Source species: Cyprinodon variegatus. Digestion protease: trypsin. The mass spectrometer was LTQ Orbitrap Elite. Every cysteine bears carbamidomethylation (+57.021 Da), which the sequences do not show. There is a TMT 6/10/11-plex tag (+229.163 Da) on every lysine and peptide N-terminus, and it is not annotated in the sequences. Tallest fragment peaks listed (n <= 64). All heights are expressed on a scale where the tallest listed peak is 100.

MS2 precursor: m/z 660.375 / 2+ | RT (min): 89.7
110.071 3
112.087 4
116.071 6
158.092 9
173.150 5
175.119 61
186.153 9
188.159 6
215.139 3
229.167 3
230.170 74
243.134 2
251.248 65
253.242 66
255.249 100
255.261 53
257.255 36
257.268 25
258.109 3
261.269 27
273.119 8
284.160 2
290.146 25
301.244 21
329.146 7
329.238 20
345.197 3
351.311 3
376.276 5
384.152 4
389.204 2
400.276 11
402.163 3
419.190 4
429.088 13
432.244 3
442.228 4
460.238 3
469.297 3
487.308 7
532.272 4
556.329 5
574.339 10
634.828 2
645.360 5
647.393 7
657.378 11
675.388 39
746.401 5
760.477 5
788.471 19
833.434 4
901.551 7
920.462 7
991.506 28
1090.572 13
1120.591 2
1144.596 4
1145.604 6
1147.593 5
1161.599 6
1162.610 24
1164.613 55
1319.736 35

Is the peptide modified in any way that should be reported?
No, none to report.

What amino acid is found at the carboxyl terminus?
R (arginine).

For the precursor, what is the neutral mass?
It is 1318.735 Da, since (m/z − 1.00728) × 2 gives that value.

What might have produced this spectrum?
1) VASSTLLEDR, 0.99

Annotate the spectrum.
112.087 = imm(R-NH3) | 158.092 = y1-NH3 | 175.119 = y1 | 230.170 = cleaved tag | 273.119 = y2-NH3 | 290.146 = y2 | 301.244 = a1 | 329.238 = b1 | 389.204 = int SSTL | 400.276 = b2 | 402.163 = y3-NH3 | 419.190 = y3 | 469.297 = b3-H2O | 487.308 = b3 | 532.272 = y4 | 556.329 = b4-H2O | 574.339 = b4 | 645.360 = y5 | 647.393 = a5 | 657.378 = b5-H2O | 675.388 = b5 | 746.401 = y6 | 760.477 = a6 | 788.471 = b6 | 833.434 = y7 | 901.551 = b7 | 920.462 = y8 | 991.506 = y9 | 1319.736 = parent

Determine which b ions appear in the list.
b1, b2, b3, b4, b5, b6 and b7.

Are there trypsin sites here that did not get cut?
No missed sites.

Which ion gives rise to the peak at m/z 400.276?
That's b2 at m/z 400.276, in other words the first 2 residues (VA), charge 1+.

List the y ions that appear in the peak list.
y1, y2, y3, y4, y5, y6, y7, y8 and y9.